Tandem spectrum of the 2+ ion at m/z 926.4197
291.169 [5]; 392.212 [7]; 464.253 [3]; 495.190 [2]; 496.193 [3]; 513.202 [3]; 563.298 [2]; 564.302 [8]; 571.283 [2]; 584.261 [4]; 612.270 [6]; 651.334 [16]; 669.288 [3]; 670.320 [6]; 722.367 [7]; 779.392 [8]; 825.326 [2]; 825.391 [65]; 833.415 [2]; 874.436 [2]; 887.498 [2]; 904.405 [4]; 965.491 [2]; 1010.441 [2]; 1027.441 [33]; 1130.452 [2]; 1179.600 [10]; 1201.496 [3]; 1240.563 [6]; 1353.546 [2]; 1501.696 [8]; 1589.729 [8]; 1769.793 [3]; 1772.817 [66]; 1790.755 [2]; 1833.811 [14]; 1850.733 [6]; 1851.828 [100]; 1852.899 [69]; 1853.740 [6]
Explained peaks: 291.169 y(3)+; 392.212 y(4)+; 495.190 b(4)-H2O+; 513.202 b(4)+; 564.302 y(6)+; 612.270 b(5)+; 651.334 y(7)+; 669.288 b(6)+; 670.320 y(14)++; 722.367 y(8)+; 779.392 y(9)+; 825.391 b(7)+; 1027.441 y(11)+; 1130.452 b(10)+; 1201.496 b(11)+; 1240.563 y(13)+; 1589.729 y(16)+; 1851.828 precursor+
Leading candidate: DFSYVGRPC(+47.98)GASTATGSK (0.90)
Modified residues: trioxidation on C9
Calculated monoisotopic mass: 1850.8105 Da
Mass error: +7.7 ppm
Bond coverage: 11 of 17

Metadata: Proteolysis was carried out with trypsin. Run on timsTOF Pro.